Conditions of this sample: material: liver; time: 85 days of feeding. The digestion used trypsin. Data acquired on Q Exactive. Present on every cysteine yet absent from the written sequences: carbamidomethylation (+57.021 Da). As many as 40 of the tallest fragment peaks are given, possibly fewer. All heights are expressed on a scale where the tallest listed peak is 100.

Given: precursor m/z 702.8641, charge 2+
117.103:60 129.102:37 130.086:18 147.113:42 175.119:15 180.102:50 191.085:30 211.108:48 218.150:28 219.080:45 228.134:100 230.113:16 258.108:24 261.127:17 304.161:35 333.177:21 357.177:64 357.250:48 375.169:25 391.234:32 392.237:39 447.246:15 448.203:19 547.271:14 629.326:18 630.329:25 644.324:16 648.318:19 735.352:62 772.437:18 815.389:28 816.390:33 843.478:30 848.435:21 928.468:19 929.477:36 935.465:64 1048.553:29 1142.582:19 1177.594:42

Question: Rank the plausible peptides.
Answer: VQELSISTVDDAK, 99%

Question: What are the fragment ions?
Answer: y_1-H2O 129.102, y_1-NH3 130.086, y_1 147.113, b_2-NH3 211.108, y_2 218.150, b_2 228.134, int. QE-CO 230.113, int. QE 258.108, y_3 333.177, b_3 357.177, y_4 448.203, y_5 547.271, y_12-H2O++ 644.324, y_6 648.318, y_7 735.352, y_8 848.435, y_9 935.465, y_10 1048.553, y_11 1177.594
Probably mixed in: IM(+15.99)NVIGEPIDER (2+), giving y_1 175.119, b_2 261.127, y_2 304.161, b_3 375.169, y_5 629.326, y_7 815.389, y_8 928.468